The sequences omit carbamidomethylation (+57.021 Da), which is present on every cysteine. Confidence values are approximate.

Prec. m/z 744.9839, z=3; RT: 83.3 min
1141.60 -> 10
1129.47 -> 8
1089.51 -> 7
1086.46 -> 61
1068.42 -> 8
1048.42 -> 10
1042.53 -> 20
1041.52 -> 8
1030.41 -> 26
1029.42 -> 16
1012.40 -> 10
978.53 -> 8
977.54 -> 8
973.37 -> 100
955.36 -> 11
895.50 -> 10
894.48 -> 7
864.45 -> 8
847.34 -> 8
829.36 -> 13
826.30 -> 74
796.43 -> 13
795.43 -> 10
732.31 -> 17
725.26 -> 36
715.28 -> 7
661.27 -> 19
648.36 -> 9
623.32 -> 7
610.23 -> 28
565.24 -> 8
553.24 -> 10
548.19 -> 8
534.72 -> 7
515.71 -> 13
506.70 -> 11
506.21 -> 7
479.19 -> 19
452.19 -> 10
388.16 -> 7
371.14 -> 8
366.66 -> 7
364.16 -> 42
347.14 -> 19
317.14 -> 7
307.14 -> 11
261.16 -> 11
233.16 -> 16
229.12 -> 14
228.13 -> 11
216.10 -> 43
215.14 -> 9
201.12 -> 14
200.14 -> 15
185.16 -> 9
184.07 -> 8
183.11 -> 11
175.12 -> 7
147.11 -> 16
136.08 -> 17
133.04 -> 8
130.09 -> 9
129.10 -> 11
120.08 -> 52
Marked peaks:
imm(F) 120.08
y(1)-H2O 129.10
y(1)-NH3 130.09
imm(C(cam)) 133.04
y(1) 147.11
a(2) 200.14
b(2) 228.13
int(LF-CO) 233.16
int(LF) 261.16
y(2) 307.14
y(3)-NH3 347.14
y(3) 364.16
b(3)-NH3 371.14
b(3) 388.16
y(4) 479.19
y(9)-H2O++ 534.72
b(4) 548.19
y(5) 610.23
b(5) 661.27
b(6)-NH3 715.28
y(6) 725.26
b(6) 732.31
y(7) 826.30
b(7) 847.34
y(8)-H2O 955.36
y(8) 973.37
b(10)-H2O 1030.41
b(10) 1048.42
y(9) 1086.46
b(11)-H2O 1129.47
Assignment: QVCCIAN[+0.9840]GGSVLFTDMDGCK (strong, 90%)
Monoisotopic mass: 2231.9319 Da | Error: -0.9 ppm | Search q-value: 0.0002 | Protein match: Uncharacterized protein (AXG93_2193s1040, A0A176VRI4) | Location: 52-71 | Organism: Marchantia polymorpha

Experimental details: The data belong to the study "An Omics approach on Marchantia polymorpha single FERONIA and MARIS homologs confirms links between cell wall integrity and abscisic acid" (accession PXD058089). The sample under study is from Marchantia polymorpha. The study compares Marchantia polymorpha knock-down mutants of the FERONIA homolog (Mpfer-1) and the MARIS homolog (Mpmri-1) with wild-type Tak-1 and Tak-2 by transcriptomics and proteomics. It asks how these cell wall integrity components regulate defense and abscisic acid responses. The sample was digested using trypsin. MS instrument: Q Exactive Plus | fragmentation: HCD.